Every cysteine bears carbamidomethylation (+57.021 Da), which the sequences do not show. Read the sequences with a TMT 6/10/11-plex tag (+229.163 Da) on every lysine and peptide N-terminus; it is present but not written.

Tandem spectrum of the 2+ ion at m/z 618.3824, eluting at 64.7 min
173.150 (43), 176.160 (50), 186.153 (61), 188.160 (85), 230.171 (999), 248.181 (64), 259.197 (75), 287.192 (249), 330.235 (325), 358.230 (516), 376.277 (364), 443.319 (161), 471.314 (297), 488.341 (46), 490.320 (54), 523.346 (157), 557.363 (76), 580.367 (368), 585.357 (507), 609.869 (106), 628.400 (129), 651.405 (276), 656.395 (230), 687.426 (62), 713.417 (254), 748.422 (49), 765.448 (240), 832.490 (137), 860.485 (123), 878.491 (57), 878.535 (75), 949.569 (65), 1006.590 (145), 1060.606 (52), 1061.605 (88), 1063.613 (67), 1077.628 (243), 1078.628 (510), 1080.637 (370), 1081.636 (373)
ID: LGGQAGFK
Confidence: more likely than not
Close rivals: GLGQAGFK - less likely
Precursor neutral mass: 1234.750 Da
Marked peaks (top candidate): 230.171 -> intact tag | 585.357 -> b4+ | 580.367 -> y3+ | 376.277 -> y1+ | 651.405 -> y4+ | 713.417 -> b6+ | 656.395 -> b5+ | 523.346 -> y2+ | 832.490 -> a7+ | 628.400 -> a5+ | 860.485 -> b7+ | 609.869 -> parent-NH3++ | 557.363 -> a4+

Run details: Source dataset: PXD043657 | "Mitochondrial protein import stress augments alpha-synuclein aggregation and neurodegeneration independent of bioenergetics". Material from Mus musculus was analysed. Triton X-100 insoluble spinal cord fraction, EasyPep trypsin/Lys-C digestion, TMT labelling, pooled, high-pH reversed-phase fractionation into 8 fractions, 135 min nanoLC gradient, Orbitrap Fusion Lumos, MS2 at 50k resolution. Experimental condition: material: spinal cord, Triton X-100 insoluble fraction; extract: 0.5% Triton X-100 insoluble fraction. Digest: trypsin. Acquisition instrument: Orbitrap Fusion Lumos.